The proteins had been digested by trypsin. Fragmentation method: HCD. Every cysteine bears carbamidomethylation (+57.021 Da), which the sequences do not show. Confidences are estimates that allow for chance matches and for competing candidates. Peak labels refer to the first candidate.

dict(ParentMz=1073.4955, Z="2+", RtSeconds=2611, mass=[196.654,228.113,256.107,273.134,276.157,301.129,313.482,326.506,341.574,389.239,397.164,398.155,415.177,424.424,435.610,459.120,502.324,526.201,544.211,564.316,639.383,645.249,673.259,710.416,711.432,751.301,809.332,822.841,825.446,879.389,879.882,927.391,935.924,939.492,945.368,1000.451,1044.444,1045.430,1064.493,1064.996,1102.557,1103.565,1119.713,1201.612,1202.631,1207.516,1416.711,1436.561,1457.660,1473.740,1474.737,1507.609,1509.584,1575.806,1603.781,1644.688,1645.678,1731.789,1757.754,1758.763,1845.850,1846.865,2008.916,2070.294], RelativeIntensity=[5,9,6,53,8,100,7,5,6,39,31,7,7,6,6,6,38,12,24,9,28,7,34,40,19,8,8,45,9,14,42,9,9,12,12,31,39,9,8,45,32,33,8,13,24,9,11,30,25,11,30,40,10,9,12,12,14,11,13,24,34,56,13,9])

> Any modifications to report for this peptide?
No modifications to list.

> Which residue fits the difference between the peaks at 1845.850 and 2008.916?
Peak-to-peak difference 163.066; matches tyrosine (Y), residue mass 163.063.

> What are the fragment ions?
276.157 y2 | 389.239 y3 | 502.324 y4 | 639.383 y5 | 710.416 y6 | 825.446 y7 | 939.492 y8 | 1102.557 y9 | 1201.612 y10 | 1416.711 y12 | 1473.740 y13 | 1731.789 y15 | 1845.850 y16 | 2008.916 y17 | 301.129 b2 | 415.177 b3 | 544.211 b4 | 673.259 b5 | 945.368 b8 | 1044.444 b9 | 1207.516 b10 | 1436.561 b12 | 1507.609 b13 | 1644.688 b14 | 822.841 b14(2+) | 1757.754 b15 | 879.389 b15(2+) | 935.924 b16(2+) | 1000.451 b17(2+) | 397.164 b3-H2O | 526.201 b4-H2O | 927.391 b16-NH3(2+) | 273.134 a2 | 1064.493 prec-H2O(2+) | 1064.996 prec-NH3(2+) | 1103.565 y9 iso1 | 1645.678 b14 iso1 | 1758.763 b15 iso1 | 1846.865 y16 iso1

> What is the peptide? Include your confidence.
1) HYNEEGSQVYNDAHILEK | 99%